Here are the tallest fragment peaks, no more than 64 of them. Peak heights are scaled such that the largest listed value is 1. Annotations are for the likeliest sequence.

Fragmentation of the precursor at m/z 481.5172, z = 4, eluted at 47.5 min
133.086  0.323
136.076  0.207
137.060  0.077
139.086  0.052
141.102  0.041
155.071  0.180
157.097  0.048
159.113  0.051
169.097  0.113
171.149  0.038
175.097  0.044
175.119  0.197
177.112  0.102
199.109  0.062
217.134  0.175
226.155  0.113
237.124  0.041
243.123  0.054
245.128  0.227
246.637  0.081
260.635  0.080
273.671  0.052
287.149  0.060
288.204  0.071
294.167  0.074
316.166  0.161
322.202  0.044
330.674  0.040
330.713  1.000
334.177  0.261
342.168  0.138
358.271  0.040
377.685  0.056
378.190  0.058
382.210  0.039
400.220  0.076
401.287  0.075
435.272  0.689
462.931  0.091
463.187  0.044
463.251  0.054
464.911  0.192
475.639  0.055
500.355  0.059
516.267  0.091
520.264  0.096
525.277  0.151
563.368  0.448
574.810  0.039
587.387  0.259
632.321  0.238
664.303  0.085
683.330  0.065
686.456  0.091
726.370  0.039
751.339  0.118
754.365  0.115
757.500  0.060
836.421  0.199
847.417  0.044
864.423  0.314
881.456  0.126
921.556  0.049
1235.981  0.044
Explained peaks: 136.076: imm Y, 157.097: internal GV, 175.119: y(1), 226.155: internal PK, 273.671: y(4)-NH3++, 288.204: y(2), 322.202: y(5)-NH3++, 330.713: y(5)++, 400.220: internal KGVD, 435.272: y(3), 516.267: b(9)-H2O++, 525.277: b(9)++, 563.368: y(4), 574.810: b(10)++, 632.321: b(11)++, 664.303: b(5), 751.339: b(6), 864.423: b(7)
Top candidate: SQRYESLKGVDPKFLR (prob. 99%)
PTMs: none; Chemical formula: C86H139N25O25; Mass error: +1.2 ppm; Intensity explained: 47%; Bonds covered: 10 of 15

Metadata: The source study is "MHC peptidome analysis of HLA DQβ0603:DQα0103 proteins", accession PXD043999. Sample species: Homo sapiens. Recorded for this sample: material: EBV-transformed B cell line, HLA-DQ peptidome. Take into account that no protease digestion was applied to these peptides. Recorded with HCD fragmentation (instrument: Q Exactive).